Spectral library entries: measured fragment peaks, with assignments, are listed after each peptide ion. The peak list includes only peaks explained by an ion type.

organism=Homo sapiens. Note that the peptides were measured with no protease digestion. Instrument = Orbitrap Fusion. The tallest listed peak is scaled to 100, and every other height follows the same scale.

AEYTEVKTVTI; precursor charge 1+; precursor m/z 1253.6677
201.09 28 b2
213.09 6 TE-H2O internal
228.17 14 VK internal
231.10 27 TE internal
233.15 6 y2
237.12 9 YT-CO internal
247.11 24 YT-H2O internal
265.12 20 YT internal
330.17 12 TEV internal
357.21 9 EVK internal
364.15 44 b3
376.15 68 EYT-H2O internal
394.16 34 EYT internal
465.20 42 b4
493.23 13 YTEV internal
561.36 35 y5
566.25 11 a5
576.23 100 b5-H2O
594.24 76 b5
675.30 33 b6-H2O
693.31 44 b6
904.44 96 b8-H2O
922.45 78 b8
1003.52 18 b9-H2O
1021.52 17 b9
Conf.: almost certain, 99%

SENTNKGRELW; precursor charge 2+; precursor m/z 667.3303
189.09 33 a2
205.10 23 y1
217.08 21 b2
559.29 31 y9²⁺
660.35 45 y5
788.44 41 y6
902.48 100 y7
1003.53 33 y8
1117.57 43 y9
Conf.: almost certain, 99%